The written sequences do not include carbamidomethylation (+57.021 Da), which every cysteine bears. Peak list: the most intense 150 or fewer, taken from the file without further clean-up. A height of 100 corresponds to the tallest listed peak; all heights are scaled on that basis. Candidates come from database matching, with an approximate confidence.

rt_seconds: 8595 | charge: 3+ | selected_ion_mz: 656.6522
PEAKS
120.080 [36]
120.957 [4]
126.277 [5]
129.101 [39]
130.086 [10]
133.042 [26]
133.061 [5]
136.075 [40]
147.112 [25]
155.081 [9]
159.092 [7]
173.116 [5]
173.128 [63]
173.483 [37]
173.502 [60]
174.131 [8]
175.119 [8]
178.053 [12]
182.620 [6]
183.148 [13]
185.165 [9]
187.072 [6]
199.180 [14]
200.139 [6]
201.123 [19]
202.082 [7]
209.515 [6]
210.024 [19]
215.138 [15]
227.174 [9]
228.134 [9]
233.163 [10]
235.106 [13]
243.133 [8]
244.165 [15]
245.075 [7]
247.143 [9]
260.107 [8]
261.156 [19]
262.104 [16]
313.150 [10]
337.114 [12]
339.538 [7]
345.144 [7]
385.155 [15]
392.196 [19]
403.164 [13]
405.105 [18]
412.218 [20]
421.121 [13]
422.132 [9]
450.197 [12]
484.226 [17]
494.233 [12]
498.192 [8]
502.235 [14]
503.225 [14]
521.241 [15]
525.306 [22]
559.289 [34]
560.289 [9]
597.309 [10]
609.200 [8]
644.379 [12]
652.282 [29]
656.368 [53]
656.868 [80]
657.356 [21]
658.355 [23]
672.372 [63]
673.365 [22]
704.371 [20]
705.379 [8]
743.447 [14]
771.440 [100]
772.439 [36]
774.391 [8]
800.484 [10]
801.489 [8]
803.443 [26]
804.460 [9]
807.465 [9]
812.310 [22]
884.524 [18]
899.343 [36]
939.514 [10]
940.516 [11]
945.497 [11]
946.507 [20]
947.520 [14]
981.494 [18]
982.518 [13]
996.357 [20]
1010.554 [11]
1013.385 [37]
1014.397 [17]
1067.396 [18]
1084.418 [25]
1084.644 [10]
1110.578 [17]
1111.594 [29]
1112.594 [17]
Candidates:
1. LPSGAVFVIANSCMEMNK	very strong, 99%
PTMs: only the fixed ones; Formula: C84H138N22O26S3; Precursor error: +1.7 ppm; Intensity explained: 42%; Bond coverage: 12 of 17; Source protein: N-acetylgalactosamine kinase (Galk2, Q68FH4); Location: 217-234; Protein's organism: Mus musculus; Precursor neutral mass: 1966.935 Da
Annotation:
imm F	120.080
y1-H2O	129.101
y1-NH3	130.086
imm C(cam)	133.042
y1	147.112
a2	183.148
int. GAV	228.134
y2	261.156
int. PSGA	313.150
y3	392.196
int. PSGAV	412.218
int. CME	421.121
y8-H2O^2	498.192
y4-H2O	503.225
y4	521.241
b6	525.306
int. PSGAVF	559.289
int. PSGAVF+i	560.289
a7	644.379
y5	652.282
b7	672.372
a8	743.447
b8	771.440
b8+i	772.439
y6	812.310
b9	884.524
y7	899.343
y8-NH3	996.357
y8	1013.385
y8+i	1014.397
y9-NH3	1067.396
y9	1084.418

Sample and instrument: The sample comes from Mus musculus. The peptides result from digestion with trypsin. Fragmentation by HCD; spectra measured on Orbitrap Fusion Lumos.